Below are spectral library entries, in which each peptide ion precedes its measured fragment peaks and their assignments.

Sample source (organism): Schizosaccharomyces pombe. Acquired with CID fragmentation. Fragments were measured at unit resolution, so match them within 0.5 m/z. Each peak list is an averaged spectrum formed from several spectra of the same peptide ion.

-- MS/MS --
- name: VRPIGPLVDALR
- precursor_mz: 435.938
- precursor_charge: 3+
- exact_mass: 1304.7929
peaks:
287.20 = 12 <y5 2+>
288.30 = 4
310.80 = 14 <b6 2+>
335.20 = 3
353.40 = 18 <b3>
358.40 = 3
359.30 = 9 <y3>
361.30 = 2
367.40 = 45 <b7 2+>
368.40 = 3
391.30 = 2
392.30 = 10 <y7 2+>
400.30 = 3
403.00 = 6
415.30 = 2
417.00 = 100 <b8 2+>
418.10 = 6
420.90 = 5 <y8 2+>
421.50 = 2
424.80 = 5
426.60 = 9
427.40 = 5
430.20 = 3
466.40 = 4 <b4>
474.30 = 67 <y4>
475.30 = 10 <y4 iso1>
509.80 = 8
523.40 = 10 <b5>
524.40 = 2 <b5 iso1>
526.00 = 4 <y10 2+>
532.10 = 5
566.60 = 4 <b11 2+>
573.40 = 37 <y5>
574.40 = 9 <y5 iso1>
622.40 = 3
686.50 = 5 <y6>
733.50 = 15 <b7>
734.50 = 5 <b7 iso1>
743.50 = 4
744.60 = 3
Confidence in the match: almost certain, 99%

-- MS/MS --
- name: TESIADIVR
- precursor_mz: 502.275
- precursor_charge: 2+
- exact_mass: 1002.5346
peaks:
170.10 = 3
175.20 = 3 <y1>
203.10 = 9 <a2>
213.00 = 2
223.20 = 2
231.10 = 26 <b2>
274.20 = 4 <y2>
300.10 = 4 <b3-H2O>
318.20 = 4 <b3>
378.40 = 4
385.20 = 3
387.30 = 10 <y3>
413.10 = 11 <b4-H2O>
431.20 = 3 <b4>
462.60 = 3
466.40 = 5
471.30 = 4
472.00 = 3
475.40 = 2
480.50 = 5
481.80 = 3
484.30 = 24 <b5-H2O or y4-H2O>
485.20 = 3
486.70 = 3
490.30 = 2
493.30 = 95 <parent-H2O 2+>
494.40 = 4
573.30 = 39 <y5>
574.40 = 4 <y5 iso1>
594.40 = 2
605.40 = 2
622.10 = 6
667.10 = 4
686.50 = 13 <y6>
687.60 = 3 <y6 iso1>
747.40 = 3
752.40 = 6
755.40 = 8 <y7-H2O>
773.50 = 100 <y7>
774.50 = 11 <y7 iso1>
Confidence in the match: almost certain, 99%

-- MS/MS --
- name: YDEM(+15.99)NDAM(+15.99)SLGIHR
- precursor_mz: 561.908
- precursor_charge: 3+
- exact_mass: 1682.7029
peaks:
233.10 = 11
279.10 = 20 <b2>
415.40 = 10 <y7 2+>
450.90 = 22 <y8 2+>
463.30 = 10
469.30 = 9 <y12 3+>
482.30 = 68 <y4>
483.40 = 13 <y4 iso1>
497.90 = 26
502.10 = 10
508.10 = 19
516.60 = 10
519.20 = 9
526.30 = 15
528.80 = 10
534.90 = 42
540.80 = 74
543.60 = 14
544.20 = 24
545.10 = 9
547.10 = 10
549.50 = 54
550.20 = 60
552.20 = 15
552.60 = 33
553.00 = 15
639.00 = 35 <y11 2+>
662.60 = 19
671.60 = 18
682.40 = 21 <y6>
694.50 = 61 <y12-H2O 2+>
703.40 = 100 <y12 2+>
704.60 = 13
728.80 = 11
755.40 = 12 <b13 2+>
761.10 = 54 <y13 2+>
765.80 = 11
770.70 = 19
784.30 = 9 <b6>
1071.40 = 9 <b9-H2O>
Confidence in the match: almost certain, 99%